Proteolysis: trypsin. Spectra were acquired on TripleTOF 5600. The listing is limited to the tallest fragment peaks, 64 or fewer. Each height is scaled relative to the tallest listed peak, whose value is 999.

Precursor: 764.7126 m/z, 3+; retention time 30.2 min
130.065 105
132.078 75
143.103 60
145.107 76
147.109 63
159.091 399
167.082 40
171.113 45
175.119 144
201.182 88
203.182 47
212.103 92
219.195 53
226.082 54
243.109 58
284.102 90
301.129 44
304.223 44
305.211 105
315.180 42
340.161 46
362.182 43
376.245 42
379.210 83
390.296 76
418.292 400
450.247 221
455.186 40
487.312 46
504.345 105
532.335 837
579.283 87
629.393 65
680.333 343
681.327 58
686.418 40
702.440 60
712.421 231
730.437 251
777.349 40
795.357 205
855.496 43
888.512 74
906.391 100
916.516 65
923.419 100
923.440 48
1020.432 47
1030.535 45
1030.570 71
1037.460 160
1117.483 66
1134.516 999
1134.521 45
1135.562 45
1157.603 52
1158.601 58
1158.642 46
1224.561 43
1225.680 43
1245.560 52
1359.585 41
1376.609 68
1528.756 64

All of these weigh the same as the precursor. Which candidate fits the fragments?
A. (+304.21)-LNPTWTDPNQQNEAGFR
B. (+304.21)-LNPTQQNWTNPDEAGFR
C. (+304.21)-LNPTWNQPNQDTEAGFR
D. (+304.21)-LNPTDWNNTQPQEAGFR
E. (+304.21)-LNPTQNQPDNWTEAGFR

Selected: C, (+304.21)-LNPTWNQPNQDTEAGFR. Matches among the b and y ions: 10 for A, 8 for B, 17 for C, 8 for D and 9 for E.

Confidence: 0.99
Peaks accounted for: 159.091 is imm W, 175.119 is y1, 212.103 is int. NP, 243.109 is int. NQ, 301.129 is int. WN, 305.211 is tag ion, 340.161 is int. NQP, 362.182 is y3-NH3, 379.210 is y3, 390.296 is a1, 418.292 is b1, 450.247 is y4, 455.186 is int. PNQD, 504.345 is a2, 532.335 is b2, 579.283 is y5, 629.393 is b3, 680.333 is y6, 702.440 is a4, 712.421 is b4-H2O, 730.437 is b4, 777.349 is y7-H2O, 795.357 is y7, 906.391 is y8-NH3, 916.516 is b5, 923.419 is y8, 1020.432 is y9-NH3, 1030.570 is b6, 1037.460 is y9, 1117.483 is y10-NH3, 1134.516 is y10, 1158.601 is b7, 1245.560 is y11-NH3, 1359.585 is y12-NH3, 1376.609 is y12